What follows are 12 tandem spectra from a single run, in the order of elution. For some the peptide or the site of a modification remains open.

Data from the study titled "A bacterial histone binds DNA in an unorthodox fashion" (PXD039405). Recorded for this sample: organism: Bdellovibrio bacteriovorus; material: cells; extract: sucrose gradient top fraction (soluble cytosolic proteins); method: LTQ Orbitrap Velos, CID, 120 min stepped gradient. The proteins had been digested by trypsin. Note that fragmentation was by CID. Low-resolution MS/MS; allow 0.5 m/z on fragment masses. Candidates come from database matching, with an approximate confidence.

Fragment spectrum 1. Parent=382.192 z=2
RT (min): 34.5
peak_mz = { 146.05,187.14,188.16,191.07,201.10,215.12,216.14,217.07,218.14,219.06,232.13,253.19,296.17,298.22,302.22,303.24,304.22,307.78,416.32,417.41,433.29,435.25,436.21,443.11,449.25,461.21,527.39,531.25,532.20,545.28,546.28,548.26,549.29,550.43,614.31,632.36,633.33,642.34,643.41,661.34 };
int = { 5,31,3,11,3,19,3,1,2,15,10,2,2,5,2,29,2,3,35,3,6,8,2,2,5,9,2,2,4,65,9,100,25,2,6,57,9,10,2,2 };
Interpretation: MSEIAGR - firm, 99%
Bond coverage: 5 of 6
Observed mass: 762.369 Da
What each peak is: 232.13 = y2 +GR; 303.24 = y3 +A; 416.32 = y4 +I; 545.28 = y5 +E; 632.36 = y6 +S; 219.06 = b2 +MS; 461.21 = b4 +EI; 532.20 = b5 +A; 215.12 = y2-17; 614.31 = y6-18; 307.78 = y6-18(2+); 201.10 = b2-18; 191.07 = a2; 433.29 = a4; 417.41 = y4 13C; 546.28 = y5 13C; 633.33 = y6 13C

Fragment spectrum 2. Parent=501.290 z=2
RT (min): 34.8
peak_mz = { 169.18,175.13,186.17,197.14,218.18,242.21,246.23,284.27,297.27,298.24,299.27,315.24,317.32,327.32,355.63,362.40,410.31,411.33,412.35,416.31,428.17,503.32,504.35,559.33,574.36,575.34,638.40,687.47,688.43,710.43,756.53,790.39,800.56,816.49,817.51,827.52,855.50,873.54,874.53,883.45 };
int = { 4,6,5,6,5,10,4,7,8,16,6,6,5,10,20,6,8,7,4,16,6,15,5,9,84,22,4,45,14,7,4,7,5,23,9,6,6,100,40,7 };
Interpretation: KGEIASGIAR - firm, 99%
Bond coverage: 8 of 9
Observed mass: 1000.565 Da
What each peak is: 175.13 = y1 +R; 246.23 = y2 +A; 416.31 = y4 +GI; 503.32 = y5 +S; 574.36 = y6 +A; 687.47 = y7 +I; 816.49 = y8 +E; 873.54 = y9 +G; 186.17 = b2 +KG; 315.24 = b3 +E; 756.53 = b8; 827.52 = b9 +A; 855.50 = y9-18; 169.18 = b2-17; 297.27 = b3-18; 298.24 = b3-17; 410.31 = b4-18; 504.35 = y5 13C; 575.34 = y6 13C; 688.43 = y7 13C; 817.51 = y8 13C; 874.53 = y9 13C

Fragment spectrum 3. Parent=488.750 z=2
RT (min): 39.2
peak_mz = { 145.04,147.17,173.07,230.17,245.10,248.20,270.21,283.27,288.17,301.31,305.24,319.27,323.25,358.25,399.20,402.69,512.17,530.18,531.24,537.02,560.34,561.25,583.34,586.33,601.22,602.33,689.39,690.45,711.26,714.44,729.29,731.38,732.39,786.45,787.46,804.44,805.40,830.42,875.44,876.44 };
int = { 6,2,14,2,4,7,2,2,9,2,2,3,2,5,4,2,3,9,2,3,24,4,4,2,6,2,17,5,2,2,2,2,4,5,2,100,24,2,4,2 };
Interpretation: TADELAGATK - firm, 99%
Bond coverage: 9 of 9
Observed mass: 975.485 Da
What each peak is: 147.17 = y1 +K; 248.20 = y2 +T; 319.27 = y3 +A; 560.34 = y6 +LAG; 689.39 = y7 +E; 804.44 = y8 +D; 402.69 = y8(2+); 875.44 = y9 +A; 173.07 = b2 +TA; 288.17 = b3 +D; 530.18 = b5 +EL; 601.22 = b6 +A; 729.29 = b8 +GA; 830.42 = b9 +T; 230.17 = y2-18; 358.25 = y4-18; 786.45 = y8-18; 270.21 = b3-18; 399.20 = b4-18; 512.17 = b5-18; 583.34 = b6-18; 711.26 = b8-18; 145.04 = a2; 531.24 = b5 13C; 561.25 = y6 13C; 602.33 = b6 13C; 690.45 = y7 13C; 805.40 = y8 13C; 876.44 = y9 13C

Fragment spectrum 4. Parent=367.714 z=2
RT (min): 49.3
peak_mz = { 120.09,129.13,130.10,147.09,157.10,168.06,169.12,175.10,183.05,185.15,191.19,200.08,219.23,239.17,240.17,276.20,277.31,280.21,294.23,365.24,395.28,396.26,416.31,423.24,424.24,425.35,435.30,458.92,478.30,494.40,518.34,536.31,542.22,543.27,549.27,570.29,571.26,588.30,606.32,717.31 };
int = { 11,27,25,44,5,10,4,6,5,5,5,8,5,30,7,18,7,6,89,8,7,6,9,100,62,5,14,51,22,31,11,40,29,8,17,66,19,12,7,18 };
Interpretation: QGALAFK - firm, 99%
Bond coverage: 6 of 6
Observed mass: 733.413 Da
What each peak is: 147.09 = y1 +K; 294.23 = y2 +F; 365.24 = y3 +A; 478.30 = y4 +L; 549.27 = y5 +A; 606.32 = y6 +G; 588.30 = b6; 129.13 = y1-18; 276.20 = y2-18; 168.06 = b2-18; 239.17 = b3-18; 423.24 = b5-18; 570.29 = b6-18; 120.09 = F immonium

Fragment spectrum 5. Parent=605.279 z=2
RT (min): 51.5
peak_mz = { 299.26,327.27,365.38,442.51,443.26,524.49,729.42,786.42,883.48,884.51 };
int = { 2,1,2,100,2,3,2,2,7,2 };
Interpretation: YYPGPSPGSER - good, 90%
Bond coverage: 3 of 10
Observed mass: 1208.543 Da
What each peak is: 729.42 = y7; 365.38 = y7(2+); 786.42 = y8 +G; 883.48 = y9 +P; 442.51 = y9(2+); 327.27 = b2 +YY; 299.26 = a2; 884.51 = y9 13C

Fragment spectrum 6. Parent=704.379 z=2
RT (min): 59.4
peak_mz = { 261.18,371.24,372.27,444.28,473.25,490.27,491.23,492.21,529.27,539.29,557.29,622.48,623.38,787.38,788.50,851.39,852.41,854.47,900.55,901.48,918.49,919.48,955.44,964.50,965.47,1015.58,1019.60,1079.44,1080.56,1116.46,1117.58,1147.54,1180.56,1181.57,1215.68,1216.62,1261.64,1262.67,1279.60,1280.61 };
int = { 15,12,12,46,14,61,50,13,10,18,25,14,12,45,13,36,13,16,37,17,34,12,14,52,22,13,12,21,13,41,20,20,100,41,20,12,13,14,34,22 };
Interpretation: KVTDLM(ox)TLTQNK - firm, 99%
Bond coverage: 9 of 11
Observed mass: 1406.743 Da
What each peak is: 261.18 = y2 +NK; 490.27 = y4 +TQ; 851.39 = y7 +M(ox)TL; 964.50 = y8 +L; 1079.44 = y9 +D; 1180.56 = y10 +T; 1279.60 = y11 +V; 444.28 = b4; 557.29 = b5 +L; 918.49 = b8 +M(ox)TL; 1019.60 = b9 +T; 1147.54 = b10 +Q; 1261.64 = b11 +N; 371.24 = y3-18; 473.25 = y4-17; 1262.67 = y11-17; 539.29 = b5-18; 787.38 = b7-18; 900.55 = b8-18; 529.27 = a5; 788.50 = b7-18 13C; 852.41 = y7 13C; 919.48 = b8 13C; 965.47 = y8 13C; 1080.56 = y9 13C; 1181.57 = y10 13C; 1280.61 = y11 13C

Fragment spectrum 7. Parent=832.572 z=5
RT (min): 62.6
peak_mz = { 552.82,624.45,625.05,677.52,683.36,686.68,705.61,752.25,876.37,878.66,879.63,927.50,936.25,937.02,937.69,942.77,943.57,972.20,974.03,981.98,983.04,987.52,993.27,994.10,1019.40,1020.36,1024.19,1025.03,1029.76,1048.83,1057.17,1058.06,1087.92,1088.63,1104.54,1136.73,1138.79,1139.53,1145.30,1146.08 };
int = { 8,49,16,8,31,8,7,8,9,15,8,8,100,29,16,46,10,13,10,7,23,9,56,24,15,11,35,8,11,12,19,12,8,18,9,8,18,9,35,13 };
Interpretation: TIQSDSTHDRDANGQEQYQNPQQQREPMTEEQLEK - tentative, 60%
Observed mass: 4157.824 Da
What each peak is: 876.37 = y7; 1104.54 = y9 +PM; 552.82 = y9(2+); 936.25 = y15(2+); 993.27 = y16(2+) +N; 1057.17 = y17(2+) +Q; 1138.79 = y18(2+) +Y; 942.77 = b17(2+); 1024.19 = b18(2+) +Y; 683.36 = b18(3+); 1087.92 = b19(2+) +Q; 1145.30 = b20(2+) +N; 1019.40 = b26(3+)

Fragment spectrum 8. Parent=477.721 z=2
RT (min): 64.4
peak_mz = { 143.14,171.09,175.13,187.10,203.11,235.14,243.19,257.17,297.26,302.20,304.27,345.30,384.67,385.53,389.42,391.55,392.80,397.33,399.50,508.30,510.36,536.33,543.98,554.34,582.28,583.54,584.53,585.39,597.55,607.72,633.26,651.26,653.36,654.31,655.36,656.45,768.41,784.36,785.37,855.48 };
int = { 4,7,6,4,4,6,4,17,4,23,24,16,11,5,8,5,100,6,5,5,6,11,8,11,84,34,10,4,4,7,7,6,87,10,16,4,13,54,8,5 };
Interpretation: GLMAYDER - firm, 99%
Bond coverage: 6 of 7
Observed mass: 953.427 Da
What each peak is: 175.13 = y1 +R; 304.27 = y2 +E; 582.28 = y4 +YD; 653.36 = y5 +A; 784.36 = y6 +M; 392.80 = y6(2+); 171.09 = b2 +GL; 302.20 = b3 +M; 536.33 = b5 +AY; 651.26 = b6 +D; 633.26 = b6-18; 143.14 = a2; 345.30 = a4; 508.30 = a5; 654.31 = y5 13C; 785.37 = y6 13C

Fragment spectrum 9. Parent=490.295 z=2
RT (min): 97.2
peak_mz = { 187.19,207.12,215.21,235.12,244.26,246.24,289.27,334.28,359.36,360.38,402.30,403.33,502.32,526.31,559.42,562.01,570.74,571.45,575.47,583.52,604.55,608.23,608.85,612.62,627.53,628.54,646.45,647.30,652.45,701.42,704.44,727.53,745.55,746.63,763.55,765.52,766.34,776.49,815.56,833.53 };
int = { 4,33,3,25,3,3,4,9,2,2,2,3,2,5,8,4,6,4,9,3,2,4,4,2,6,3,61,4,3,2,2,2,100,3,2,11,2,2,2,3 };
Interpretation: SFVSVTLVK - firm, 99%
Bond coverage: 6 of 8
Observed mass: 978.575 Da
What each peak is: 246.24 = y2 +VK; 359.36 = y3 +L; 559.42 = y5 +VT; 646.45 = y6 +S; 745.55 = y7 +V; 235.12 = b2 +SF; 334.28 = b3 +V; 833.53 = b8; 727.53 = y7-18; 403.33 = b4-18; 502.32 = b5-18; 815.56 = b8-18; 207.12 = a2; 647.30 = y6 13C; 746.63 = y7 13C

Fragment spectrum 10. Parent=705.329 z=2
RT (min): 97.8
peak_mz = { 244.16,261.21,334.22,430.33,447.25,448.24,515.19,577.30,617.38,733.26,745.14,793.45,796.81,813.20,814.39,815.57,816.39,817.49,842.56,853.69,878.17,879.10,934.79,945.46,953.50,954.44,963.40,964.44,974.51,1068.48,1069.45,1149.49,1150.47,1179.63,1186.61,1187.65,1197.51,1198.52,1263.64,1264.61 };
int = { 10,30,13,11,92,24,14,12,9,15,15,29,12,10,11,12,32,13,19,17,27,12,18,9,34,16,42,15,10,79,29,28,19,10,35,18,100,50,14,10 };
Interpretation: VLEDC(cam)QAFWNK - firm, 99%
Bond coverage: 8 of 10
Observed mass: 1408.643 Da
What each peak is: 261.21 = y2 +NK; 447.25 = y3 +W; 793.45 = y6 +QAF; 953.50 = y7 +C(cam); 1068.48 = y8 +D; 1197.51 = y9 +E; 617.38 = b5; 816.39 = b7 +QA; 963.40 = b8 +F; 1149.49 = b9 +W; 1263.64 = b10 +N; 244.16 = y2-17; 430.33 = y3-17; 577.30 = y4-17; 945.46 = b8-18; 448.24 = y3 13C; 817.49 = b7 13C; 954.44 = y7 13C; 964.44 = b8 13C; 1069.45 = y8 13C; 1150.47 = b9 13C; 1198.52 = y9 13C; 1264.61 = b10 13C

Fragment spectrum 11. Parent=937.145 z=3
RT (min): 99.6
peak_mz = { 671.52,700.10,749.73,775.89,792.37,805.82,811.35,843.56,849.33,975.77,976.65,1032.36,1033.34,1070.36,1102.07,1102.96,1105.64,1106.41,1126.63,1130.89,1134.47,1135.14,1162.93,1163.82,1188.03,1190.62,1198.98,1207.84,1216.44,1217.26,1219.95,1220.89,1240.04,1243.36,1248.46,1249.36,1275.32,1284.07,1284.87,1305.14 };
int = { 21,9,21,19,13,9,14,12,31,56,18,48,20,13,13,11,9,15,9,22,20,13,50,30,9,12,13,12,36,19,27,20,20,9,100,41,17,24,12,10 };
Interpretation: NSLGNGGM(ox)LSVHEVLIRDDDSAVVAPK - firm, 99%
Bond coverage: 12 of 26
Observed mass: 2808.413 Da
What each peak is: 671.52 = y7; 700.10 = y13(2+); 749.73 = y14(2+) +V; 975.77 = y18(2+); 1032.36 = y19(2+) +L; 1105.64 = y20(2+) +M(ox); 1134.47 = y21(2+) +G; 1162.93 = y22(2+) +G; 1219.95 = y23(2+) +N; 1305.14 = y25(2+) +LG; 1070.36 = b20(2+); 1198.98 = b23(2+) +SAV; 1284.07 = b25(2+) +VA; 1248.46 = y24(2+) or b24(2+)

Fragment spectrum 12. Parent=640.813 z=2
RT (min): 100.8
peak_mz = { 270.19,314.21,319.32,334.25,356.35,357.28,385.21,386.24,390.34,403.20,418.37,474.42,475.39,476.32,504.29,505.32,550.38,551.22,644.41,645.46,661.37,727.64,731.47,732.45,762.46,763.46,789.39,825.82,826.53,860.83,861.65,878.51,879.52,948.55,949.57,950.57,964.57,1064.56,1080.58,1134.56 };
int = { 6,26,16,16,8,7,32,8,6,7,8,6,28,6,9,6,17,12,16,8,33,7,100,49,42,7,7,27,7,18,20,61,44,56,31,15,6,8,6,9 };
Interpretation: EAMAFSPESLAK - firm, 99%
Bond coverage: 7 of 11
Observed mass: 1279.611 Da
What each peak is: 418.37 = y4; 644.41 = y6 +PE; 731.47 = y7 +S; 878.51 = y8 +F; 949.57 = y9 +A; 475.39 = y9(2+); 1080.58 = y10 +M; 403.20 = b4; 550.38 = b5 +F; 1134.56 = b11; 314.21 = b3-18; 385.21 = b4-18; 645.46 = y6 13C; 732.45 = y7 13C; 879.52 = y8 13C; 950.57 = y9 13C